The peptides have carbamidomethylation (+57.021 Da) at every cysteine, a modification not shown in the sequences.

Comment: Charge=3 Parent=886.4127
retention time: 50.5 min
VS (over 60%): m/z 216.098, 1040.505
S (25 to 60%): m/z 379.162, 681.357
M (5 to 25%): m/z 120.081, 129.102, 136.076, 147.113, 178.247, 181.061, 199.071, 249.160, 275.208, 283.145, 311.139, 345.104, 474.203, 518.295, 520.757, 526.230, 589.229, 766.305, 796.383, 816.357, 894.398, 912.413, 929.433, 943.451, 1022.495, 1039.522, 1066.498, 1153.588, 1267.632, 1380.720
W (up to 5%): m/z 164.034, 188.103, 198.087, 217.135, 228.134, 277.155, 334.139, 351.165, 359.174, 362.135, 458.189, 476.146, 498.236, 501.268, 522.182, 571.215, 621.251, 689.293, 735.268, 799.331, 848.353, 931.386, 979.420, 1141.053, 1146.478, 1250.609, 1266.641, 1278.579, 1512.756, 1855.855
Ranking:
#1 SQYFYIDNDMINIPFN[Deamidated]YQDKK 99%
Precursor mass error: +0.3 ppm
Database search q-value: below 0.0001
Observed mass: 2656.216 Da
Fragment annotation: 120.081 [Imm-F], 129.102 [y1-H2O], 136.076 [Imm-Y], 147.113 [y1], 188.103 [a2], 198.087 [b2-H2O], 199.071 [b2-NH3], 216.098 [b2], 228.134 [IN internal], 249.160 [YI-CO internal], 275.208 [y2], 277.155 [YI internal], 283.145 [YF-CO internal], 311.139 [YF internal], 345.104 [DND internal], 351.165 [a3], 359.174 [MIN internal], 362.135 [b3-NH3], 379.162 [b3], 458.189 [IDND internal], 474.203 [YFY internal], 476.146 [DNDM internal], 498.236 [a4], 501.268 [y4-NH3], 518.295 [y4], 520.757 [y8++], 522.182 [N[Deamidated]YQD internal], 526.230 [b4], 681.357 [y5], 689.293 [b5], 766.305 [PFN[Deamidated]YQD internal], 796.383 [y6], 943.451 [y7], 1022.495 [y8-H2O], 1040.505 [y8], 1066.498 [y17++], 1146.478 [b9], 1153.588 [y9], 1250.609 [y10-NH3], 1267.632 [y10], 1380.720 [y11], 1855.855 [y15]

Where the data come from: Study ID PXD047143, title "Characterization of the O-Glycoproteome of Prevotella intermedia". The biological material was derived from Prevotella intermedia ATCC 25611 = DSM 20706. The sample was digested using trypsin. Which instrument? Orbitrap Fusion Lumos.